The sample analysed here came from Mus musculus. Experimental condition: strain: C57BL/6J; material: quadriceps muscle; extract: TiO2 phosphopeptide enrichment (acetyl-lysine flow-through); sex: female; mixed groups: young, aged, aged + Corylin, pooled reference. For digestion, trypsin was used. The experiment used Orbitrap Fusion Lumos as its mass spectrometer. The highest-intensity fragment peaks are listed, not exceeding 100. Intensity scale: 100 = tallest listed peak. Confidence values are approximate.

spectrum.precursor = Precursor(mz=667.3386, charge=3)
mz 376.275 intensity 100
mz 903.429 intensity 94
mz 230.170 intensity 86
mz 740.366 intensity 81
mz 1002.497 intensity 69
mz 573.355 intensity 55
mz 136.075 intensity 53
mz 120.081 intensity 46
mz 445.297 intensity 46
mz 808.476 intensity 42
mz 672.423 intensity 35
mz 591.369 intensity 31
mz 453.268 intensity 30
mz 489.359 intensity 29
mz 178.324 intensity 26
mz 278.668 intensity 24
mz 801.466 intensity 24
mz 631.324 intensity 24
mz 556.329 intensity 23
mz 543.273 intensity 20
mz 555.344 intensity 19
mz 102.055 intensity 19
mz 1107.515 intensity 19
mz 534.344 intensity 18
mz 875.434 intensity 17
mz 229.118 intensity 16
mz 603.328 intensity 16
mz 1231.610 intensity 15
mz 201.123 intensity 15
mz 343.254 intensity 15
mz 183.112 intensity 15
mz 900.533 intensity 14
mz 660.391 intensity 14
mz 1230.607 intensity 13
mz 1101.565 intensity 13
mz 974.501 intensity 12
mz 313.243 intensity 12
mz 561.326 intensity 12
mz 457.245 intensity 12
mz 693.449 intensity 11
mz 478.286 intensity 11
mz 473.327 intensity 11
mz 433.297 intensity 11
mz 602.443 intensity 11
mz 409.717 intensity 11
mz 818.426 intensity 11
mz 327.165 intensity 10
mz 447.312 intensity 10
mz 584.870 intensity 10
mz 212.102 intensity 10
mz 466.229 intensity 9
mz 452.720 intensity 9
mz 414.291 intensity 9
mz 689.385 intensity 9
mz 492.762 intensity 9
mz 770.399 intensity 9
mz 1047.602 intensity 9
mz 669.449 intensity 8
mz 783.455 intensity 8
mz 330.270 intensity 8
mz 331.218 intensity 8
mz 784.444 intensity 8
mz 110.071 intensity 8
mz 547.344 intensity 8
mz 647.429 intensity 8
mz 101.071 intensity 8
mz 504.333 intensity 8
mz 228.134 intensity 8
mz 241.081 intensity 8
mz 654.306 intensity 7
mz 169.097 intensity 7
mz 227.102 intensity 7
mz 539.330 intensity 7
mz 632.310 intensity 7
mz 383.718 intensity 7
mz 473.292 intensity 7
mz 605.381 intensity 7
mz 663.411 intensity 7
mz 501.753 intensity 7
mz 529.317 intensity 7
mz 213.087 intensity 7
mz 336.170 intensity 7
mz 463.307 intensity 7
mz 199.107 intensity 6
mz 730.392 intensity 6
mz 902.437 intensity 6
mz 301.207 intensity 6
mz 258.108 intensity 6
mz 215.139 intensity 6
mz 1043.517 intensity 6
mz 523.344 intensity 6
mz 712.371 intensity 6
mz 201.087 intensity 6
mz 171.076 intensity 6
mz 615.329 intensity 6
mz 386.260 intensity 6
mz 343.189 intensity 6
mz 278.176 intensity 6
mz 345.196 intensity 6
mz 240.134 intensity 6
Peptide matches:
#1 (+229.16)-TFLC(+45.99)YVVEVQS(+79.97)K(+229.16) (99%)
PTMs: a TMT 6/10/11-plex tag on the N-terminus, methylthio (MMTS) blocking on C4, phosphorylation on S11 and a TMT 6/10/11-plex tag on K12 | Elemental formula: C82[13C]8H145N16[15N]2O26PS2 | Precursor error: -1.3 ppm | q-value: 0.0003 | Protein match: C->U-editing enzyme APOBEC-2 (Apobec2, Q9WV35) | Taxon: Mus musculus | Precursor neutral mass: 1998.994 Da | Order not shown by the fragments: none
Peak identities: 101.071 -> Q immonium, 102.055 -> E immonium, 120.081 -> F immonium, 136.075 -> Y immonium, 201.123 -> internal VE-CO, 228.134 -> internal VQ, 229.118 -> internal VE, 230.170 -> tag ion, 327.165 -> y3-H2O^2, 331.218 -> b1, 336.170 -> y3^2, 376.275 -> y1, 445.297 -> y2-H3PO4, 478.286 -> b2, 543.273 -> y2, 573.355 -> b3-H2O, 591.369 -> b3, 654.306 -> y3-NH3, 672.423 -> y4-H3PO4, 712.371 -> a4, 740.366 -> b4, 770.399 -> y4, 801.466 -> y5-H3PO4, 875.434 -> a5, 900.533 -> y6-H3PO4, 903.429 -> b5, 974.501 -> a6, 1002.497 -> b6, 1101.565 -> b7, 1230.607 -> b8, 1231.610 -> b8 iso1